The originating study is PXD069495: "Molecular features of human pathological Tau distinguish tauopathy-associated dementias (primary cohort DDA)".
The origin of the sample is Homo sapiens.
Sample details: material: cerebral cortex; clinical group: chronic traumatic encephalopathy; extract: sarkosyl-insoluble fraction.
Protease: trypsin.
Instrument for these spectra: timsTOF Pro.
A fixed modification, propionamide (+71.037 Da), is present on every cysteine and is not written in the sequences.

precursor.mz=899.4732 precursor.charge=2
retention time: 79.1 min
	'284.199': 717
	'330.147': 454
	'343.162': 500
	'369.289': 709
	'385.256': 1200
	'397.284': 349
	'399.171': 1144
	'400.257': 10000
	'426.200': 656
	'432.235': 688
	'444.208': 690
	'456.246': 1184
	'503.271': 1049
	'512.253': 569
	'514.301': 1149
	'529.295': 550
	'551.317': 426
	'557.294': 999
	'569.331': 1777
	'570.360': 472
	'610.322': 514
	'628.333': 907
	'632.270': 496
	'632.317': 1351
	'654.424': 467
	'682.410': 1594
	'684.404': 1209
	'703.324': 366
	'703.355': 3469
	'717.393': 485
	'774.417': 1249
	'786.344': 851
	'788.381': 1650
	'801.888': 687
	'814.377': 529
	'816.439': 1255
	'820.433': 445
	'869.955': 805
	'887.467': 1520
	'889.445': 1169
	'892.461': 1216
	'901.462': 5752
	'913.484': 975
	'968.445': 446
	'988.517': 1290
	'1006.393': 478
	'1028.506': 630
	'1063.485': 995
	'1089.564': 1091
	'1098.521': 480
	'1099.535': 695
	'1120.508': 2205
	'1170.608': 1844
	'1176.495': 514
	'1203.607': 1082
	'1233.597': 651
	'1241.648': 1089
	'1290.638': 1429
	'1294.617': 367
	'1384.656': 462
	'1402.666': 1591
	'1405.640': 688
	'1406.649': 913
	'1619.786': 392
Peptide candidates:
1. SALGDLAGDNSLGLEPLR (prob. 0.90)
Peak labels:
385.256 → y3
426.200 → b5-H2O
444.208 → b5
514.301 → y4
529.295 → a6
557.294 → b6
610.322 → b7-H2O
628.333 → b7
684.404 → y6
820.433 → y16++
1170.608 → y11
1241.648 → y12